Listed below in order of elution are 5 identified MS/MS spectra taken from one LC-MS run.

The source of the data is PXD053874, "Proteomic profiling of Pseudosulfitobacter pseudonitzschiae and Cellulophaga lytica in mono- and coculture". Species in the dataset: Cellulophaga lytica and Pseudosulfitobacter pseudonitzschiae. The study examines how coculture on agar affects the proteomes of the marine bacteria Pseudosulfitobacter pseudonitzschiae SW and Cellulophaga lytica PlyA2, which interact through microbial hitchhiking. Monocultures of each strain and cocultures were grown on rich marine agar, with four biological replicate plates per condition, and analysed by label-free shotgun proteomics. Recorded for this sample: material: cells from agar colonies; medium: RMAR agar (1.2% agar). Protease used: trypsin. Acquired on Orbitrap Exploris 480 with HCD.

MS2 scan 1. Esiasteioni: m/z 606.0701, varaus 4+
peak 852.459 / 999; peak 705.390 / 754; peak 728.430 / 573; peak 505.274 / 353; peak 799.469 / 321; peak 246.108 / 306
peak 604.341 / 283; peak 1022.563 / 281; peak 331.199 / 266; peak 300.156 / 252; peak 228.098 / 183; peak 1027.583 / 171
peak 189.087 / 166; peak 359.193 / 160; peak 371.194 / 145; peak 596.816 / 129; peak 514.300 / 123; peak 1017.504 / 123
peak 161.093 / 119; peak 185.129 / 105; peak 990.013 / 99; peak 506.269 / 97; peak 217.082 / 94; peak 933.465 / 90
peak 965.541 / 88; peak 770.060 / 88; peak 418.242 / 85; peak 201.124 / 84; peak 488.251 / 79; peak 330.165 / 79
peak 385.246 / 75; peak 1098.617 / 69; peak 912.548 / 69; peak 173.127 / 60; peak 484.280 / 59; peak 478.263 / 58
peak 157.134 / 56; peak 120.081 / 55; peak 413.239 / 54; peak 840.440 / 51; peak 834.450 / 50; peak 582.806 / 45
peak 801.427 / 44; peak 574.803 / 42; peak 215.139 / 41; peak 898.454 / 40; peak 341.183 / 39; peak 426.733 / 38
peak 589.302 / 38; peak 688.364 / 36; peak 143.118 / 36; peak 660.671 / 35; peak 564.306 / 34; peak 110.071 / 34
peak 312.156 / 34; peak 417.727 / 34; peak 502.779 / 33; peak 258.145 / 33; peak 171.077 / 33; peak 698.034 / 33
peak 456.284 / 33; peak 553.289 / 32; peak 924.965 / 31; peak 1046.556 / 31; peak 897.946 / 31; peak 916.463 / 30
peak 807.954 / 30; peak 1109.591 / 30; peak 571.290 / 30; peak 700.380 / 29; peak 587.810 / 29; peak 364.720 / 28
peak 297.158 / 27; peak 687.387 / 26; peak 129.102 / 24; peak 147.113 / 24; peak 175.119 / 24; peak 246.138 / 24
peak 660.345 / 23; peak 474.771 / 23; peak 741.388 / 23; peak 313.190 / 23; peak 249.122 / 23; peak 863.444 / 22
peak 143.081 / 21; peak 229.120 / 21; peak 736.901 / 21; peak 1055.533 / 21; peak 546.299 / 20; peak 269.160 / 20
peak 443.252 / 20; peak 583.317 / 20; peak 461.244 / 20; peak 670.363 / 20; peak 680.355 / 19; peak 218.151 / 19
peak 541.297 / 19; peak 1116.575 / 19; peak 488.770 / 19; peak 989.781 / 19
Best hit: ISEIIADVRGNHVTDTWPAQAK
Probability correct: 0.90
Molecular formula: C106H169N31O34
Mass error: +2.7 ppm
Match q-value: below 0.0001
Measured neutral mass: 2420.251 Da
Peak annotations:
110.071 imm. H
129.102 y1-H2O
147.113 y1
173.127 a2
201.124 b2
218.151 y2
312.156 b3-H2O
330.165 b3
443.252 b4
514.300 y5
660.345 y18^3
698.034 y19^3
700.380 y6
770.060 y21^3
801.427 y7
840.440 y15^2
897.946 y16^2
898.454 y8-H2O
916.463 y8
924.965 y17-NH3^2
933.465 y17^2
990.013 y18^2
1017.504 y9
1046.556 y19^2
1116.575 y10
Likely also present: TSGLFTVSSGVR, charge 2, m/z 605.83; its peaks: y1 175.119, b2 189.087, b3 246.108, b4 359.193, y4 418.242, y5 505.274, y6 604.341, y7 705.390, y8 852.459, y9 965.541, y10 1022.563, y11 1109.591

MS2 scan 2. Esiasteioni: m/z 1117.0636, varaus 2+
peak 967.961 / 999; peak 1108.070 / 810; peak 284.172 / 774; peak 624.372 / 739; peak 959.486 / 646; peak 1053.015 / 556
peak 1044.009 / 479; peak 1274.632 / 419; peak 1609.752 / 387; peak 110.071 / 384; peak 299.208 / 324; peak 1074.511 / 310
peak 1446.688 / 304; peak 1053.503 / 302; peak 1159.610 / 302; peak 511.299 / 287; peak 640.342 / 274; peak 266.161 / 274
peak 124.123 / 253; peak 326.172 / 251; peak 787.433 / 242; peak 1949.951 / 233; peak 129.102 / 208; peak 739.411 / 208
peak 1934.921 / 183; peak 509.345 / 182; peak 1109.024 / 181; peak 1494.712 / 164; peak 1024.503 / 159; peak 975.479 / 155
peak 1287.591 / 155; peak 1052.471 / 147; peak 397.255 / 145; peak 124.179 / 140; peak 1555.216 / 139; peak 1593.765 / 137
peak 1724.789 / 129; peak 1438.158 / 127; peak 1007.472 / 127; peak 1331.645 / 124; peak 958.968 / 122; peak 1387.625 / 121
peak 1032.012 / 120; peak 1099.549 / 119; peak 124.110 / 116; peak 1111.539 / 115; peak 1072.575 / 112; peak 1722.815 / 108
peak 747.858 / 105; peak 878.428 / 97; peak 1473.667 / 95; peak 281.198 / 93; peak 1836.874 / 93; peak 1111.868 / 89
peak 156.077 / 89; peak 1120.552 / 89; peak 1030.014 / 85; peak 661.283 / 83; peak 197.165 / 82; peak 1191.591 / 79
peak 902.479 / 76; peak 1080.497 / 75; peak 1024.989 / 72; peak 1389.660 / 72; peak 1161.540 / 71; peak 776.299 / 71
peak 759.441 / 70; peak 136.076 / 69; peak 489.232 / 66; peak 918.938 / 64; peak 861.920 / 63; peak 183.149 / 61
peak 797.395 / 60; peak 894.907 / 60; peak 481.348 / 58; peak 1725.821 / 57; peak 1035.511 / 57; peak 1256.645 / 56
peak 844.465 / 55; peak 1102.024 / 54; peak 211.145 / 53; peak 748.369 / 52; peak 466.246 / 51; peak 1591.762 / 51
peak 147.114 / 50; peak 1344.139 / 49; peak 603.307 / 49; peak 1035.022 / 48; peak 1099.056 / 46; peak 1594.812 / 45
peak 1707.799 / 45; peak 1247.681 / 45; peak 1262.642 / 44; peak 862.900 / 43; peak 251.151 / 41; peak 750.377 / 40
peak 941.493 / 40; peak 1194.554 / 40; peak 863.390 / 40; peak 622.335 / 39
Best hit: KGLPLDYGDDSLGYVENIHK
Probability correct: 0.99
Molecular formula: C100H153N25O33
Mass error: +2.9 ppm
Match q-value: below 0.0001
Measured neutral mass: 2232.113 Da
Peak annotations:
110.071 imm. H
129.102 y1-H2O
136.076 imm. Y
147.114 y1
183.149 int. LP-CO
211.145 int. LP
251.151 int. IH
266.161 y2-H2O
281.198 b3-H2O
284.172 y2
299.208 b3
326.172 int. PLD
397.255 y3
481.348 a5
489.232 int. PLDY
509.345 b5
511.299 y4
622.335 y5-H2O
624.372 b6
640.342 y5
661.283 int. PLDYGD
739.411 y6
747.858 b14^2
759.441 a7
787.433 b7
797.395 b15^2
844.465 b8
861.920 b16^2
862.900 y15^2
902.479 y7
918.938 b17^2
941.493 y8-H2O
959.486 b9
967.961 y17^2
975.479 b18^2
1024.503 y18^2
1044.009 b19^2
1053.015 y19^2
1072.575 y9
1074.511 b10
1159.610 y10
1161.540 b11
1274.632 b12
1331.645 b13
1389.660 y12
1446.688 y13
1494.712 b14
1593.765 b15
1609.752 y14
1722.815 b16
1724.789 y15
1836.874 b17
1934.921 y17
1949.951 b18

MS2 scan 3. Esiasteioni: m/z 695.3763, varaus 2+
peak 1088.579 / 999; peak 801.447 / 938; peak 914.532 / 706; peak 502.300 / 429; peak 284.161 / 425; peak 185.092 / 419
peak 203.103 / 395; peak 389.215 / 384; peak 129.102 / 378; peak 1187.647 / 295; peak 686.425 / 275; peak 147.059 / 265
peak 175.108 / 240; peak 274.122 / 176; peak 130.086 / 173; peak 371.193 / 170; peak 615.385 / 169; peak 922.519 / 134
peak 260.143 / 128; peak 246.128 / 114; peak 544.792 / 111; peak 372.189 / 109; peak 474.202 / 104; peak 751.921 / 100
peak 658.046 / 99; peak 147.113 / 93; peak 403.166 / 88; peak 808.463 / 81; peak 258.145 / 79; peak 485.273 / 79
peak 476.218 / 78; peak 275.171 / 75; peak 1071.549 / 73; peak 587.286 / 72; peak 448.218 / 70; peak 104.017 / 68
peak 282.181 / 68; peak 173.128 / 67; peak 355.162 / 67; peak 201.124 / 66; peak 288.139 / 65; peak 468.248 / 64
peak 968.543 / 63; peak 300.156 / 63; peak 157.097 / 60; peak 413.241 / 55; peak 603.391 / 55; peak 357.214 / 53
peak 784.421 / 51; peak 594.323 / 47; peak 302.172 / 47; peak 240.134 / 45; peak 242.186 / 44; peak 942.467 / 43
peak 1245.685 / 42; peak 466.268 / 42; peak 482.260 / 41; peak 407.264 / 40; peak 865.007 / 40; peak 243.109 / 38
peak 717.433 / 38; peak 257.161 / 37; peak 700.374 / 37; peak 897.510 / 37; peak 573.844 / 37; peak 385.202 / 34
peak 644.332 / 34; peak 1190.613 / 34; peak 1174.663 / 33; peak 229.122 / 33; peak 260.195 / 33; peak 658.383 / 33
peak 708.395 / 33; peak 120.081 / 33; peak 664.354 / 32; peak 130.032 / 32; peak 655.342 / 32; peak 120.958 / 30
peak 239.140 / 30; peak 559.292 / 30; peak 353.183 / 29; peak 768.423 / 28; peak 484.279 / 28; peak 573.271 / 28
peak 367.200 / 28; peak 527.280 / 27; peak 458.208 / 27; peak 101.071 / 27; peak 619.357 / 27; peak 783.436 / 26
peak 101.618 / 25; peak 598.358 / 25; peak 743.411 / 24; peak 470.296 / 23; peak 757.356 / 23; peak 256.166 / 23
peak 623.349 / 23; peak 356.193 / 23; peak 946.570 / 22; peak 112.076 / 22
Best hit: TTVC[+71.0371]IDAILNQK
Probability correct: 0.90
Measured neutral mass: 1388.738 Da
Peak annotations:
101.071 imm. Q
129.102 y1-H2O
130.086 y1-NH3
147.113 y1
173.128 int. TV-CO
175.108 a2
185.092 b2-H2O
201.124 int. TV
203.103 b2
243.109 int. NQ
246.128 int. VC[+71.0371]-CO
257.161 y2-H2O
258.145 y2-NH3
260.143 int. C[+71.0371]I-CO
274.122 int. VC[+71.0371]
275.171 y2
284.161 b3-H2O
288.139 int. C[+71.0371]I
300.156 int. IDA
302.172 b3
356.193 int. LNQ
372.189 y3-NH3
389.215 y3
403.166 int. C[+71.0371]ID
413.241 int. IDAI
458.208 b4-H2O
474.202 int. C[+71.0371]IDA
476.218 b4
485.273 y4-NH3
502.300 y4
544.792 y9^2
594.323 y10^2
598.358 y5-NH3
615.385 y5
686.425 y6
757.356 b7-H2O
783.436 y7-H2O
784.421 y7-NH3
801.447 y7
897.510 y8-NH3
914.532 y8
1071.549 y9-NH3
1088.579 y9
1187.647 y10
Likely also present: IKDILSGLANNTKNPVFLK, charge 3, m/z 695.74; its peaks: b2 242.186, y2 260.195, b3 357.214, y3 407.264, b4 470.296, y5 603.391, y6 717.433, y8 946.570, y10 1174.663

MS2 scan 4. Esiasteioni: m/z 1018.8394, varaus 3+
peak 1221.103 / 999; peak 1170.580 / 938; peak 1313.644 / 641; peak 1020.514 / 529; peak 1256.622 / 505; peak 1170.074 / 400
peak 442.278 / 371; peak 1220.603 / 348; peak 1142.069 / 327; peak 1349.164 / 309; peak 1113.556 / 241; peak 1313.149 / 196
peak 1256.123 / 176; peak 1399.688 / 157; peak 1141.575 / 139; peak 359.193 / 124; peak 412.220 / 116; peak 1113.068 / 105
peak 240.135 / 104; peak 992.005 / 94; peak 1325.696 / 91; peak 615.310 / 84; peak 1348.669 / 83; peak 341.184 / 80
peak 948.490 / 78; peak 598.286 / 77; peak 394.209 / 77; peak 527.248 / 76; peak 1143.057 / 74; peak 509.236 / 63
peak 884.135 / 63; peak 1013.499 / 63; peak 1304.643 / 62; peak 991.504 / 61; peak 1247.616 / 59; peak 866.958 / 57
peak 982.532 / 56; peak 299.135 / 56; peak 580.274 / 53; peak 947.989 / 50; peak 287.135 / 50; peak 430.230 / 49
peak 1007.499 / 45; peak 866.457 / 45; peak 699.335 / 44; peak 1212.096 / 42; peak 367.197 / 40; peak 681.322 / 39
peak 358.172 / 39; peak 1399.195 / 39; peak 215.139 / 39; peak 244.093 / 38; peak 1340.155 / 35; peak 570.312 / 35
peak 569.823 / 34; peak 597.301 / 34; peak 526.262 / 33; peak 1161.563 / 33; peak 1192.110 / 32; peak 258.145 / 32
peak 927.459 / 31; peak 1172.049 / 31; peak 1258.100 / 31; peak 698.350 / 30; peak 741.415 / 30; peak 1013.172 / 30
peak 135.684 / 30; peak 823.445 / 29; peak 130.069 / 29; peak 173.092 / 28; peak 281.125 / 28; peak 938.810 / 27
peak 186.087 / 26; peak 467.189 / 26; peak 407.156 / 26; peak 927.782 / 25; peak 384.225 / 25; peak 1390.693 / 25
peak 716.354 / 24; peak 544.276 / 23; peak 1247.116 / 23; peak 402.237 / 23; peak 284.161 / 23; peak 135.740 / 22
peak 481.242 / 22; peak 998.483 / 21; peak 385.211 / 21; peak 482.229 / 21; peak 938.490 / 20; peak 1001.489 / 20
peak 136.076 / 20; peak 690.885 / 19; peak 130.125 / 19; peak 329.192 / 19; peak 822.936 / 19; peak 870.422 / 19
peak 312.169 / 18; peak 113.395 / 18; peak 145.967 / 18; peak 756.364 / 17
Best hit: GSITANATGGWGSYSYTLERPGALSDIGPR
Probability correct: 0.99
Molecular formula: C133H204N38O45
Mass error: +4.0 ppm
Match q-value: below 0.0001
Measured neutral mass: 3053.496 Da
Peak annotations:
136.076 imm. Y
240.135 b3-H2O
258.145 b3
287.135 int. TAN
312.169 y3-NH3
329.192 y3
341.184 b4-H2O
358.172 int. TANA
359.193 b4
402.237 a5
412.220 b5-H2O
430.230 b5
442.278 y4
526.262 b6-H2O
527.248 b6-NH3
544.276 b6
569.823 y11^2
597.301 b7-H2O
598.286 b7-NH3
615.310 b7
690.885 y13^2
698.350 b8-H2O
699.335 b8-NH3
716.354 b8
741.415 y14^2
756.364 b9-NH3
822.936 y15^2
823.445 y15^2+i
866.457 y16^2
866.958 y16^2+i
947.989 y17^2
948.490 y17^2+i
982.532 y10
991.504 y18^2
992.005 y18^2+i
998.483 b11-H2O
1013.172 prec-NH3^3
1013.499 prec-NH3^3+i
1113.068 y20^2
1141.575 y21^2
1142.069 y21^2+i
1161.563 y22-NH3^2
1170.074 y22^2
1170.580 y22^2+i
1212.096 y23-NH3^2
1220.603 y23^2
1247.116 y24-H2O^2
1247.616 y24-NH3^2
1256.123 y24^2
1256.622 y24^2+i
1304.643 y25-NH3^2
1313.149 y25^2
1340.155 y26-NH3^2
1348.669 y26^2
1399.195 y27^2

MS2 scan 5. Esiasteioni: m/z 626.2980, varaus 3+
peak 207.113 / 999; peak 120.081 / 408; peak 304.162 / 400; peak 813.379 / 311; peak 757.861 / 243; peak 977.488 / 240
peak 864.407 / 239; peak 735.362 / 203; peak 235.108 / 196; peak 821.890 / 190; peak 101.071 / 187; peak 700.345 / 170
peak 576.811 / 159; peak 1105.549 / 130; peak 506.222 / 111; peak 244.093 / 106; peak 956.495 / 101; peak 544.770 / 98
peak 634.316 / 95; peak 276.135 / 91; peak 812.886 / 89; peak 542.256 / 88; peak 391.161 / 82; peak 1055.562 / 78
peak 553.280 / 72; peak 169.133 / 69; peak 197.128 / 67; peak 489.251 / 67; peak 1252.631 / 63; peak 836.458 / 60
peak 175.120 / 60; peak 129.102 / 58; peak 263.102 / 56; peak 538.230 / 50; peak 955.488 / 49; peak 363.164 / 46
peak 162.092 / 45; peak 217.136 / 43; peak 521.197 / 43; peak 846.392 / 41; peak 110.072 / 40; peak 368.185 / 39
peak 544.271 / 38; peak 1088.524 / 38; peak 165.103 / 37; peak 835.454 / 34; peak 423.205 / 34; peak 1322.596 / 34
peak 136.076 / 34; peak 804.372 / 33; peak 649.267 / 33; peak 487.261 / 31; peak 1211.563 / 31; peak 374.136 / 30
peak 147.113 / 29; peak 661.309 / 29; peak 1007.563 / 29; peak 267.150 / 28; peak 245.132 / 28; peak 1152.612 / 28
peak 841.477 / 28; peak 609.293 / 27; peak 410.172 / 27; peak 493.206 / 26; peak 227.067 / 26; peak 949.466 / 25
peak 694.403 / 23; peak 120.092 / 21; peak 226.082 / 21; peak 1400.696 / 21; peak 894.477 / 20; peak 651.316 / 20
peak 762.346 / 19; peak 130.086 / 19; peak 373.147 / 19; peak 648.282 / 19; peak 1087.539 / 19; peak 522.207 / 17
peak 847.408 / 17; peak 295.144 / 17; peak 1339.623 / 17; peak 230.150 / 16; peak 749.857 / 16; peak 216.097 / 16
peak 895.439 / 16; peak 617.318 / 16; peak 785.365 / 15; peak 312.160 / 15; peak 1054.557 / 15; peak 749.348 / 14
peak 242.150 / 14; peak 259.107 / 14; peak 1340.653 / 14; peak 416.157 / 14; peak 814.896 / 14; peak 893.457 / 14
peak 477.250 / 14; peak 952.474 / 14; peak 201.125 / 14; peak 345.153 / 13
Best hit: SFQDFFQLETKSDER
Probability correct: 0.99
Molecular formula: C83H121N21O29
Mass error: +4.4 ppm
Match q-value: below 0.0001
Measured neutral mass: 1875.872 Da
Peak annotations:
101.071 imm. Q
120.081 imm. F
175.120 y1
207.113 a2
216.097 int. QD-CO
230.150 int. TK
235.108 b2
242.150 int. QL
244.093 int. QD
263.102 int. DF
267.150 int. FF-CO
276.135 int. FQ
295.144 int. FF
304.162 y2
345.153 b3-H2O
363.164 b3
368.185 y6^2
391.161 int. FQD
410.172 int. DFF
423.205 int. FFQ
489.251 y8^2
506.222 y4
538.230 int. FQDF
544.271 y9-H2O^2
544.770 y9-NH3^2
553.280 y9^2
634.316 y5
700.345 y11^2
735.362 y6
749.348 y12-NH3^2
749.857 y12-NH3^2+i
757.861 y12^2
812.886 y13-H2O^2
813.379 y13-NH3^2
821.890 y13^2
846.392 y7-H2O
864.407 y7
977.488 y8
1087.539 y9-H2O
1088.524 y9-NH3
1105.549 y9
1252.631 y10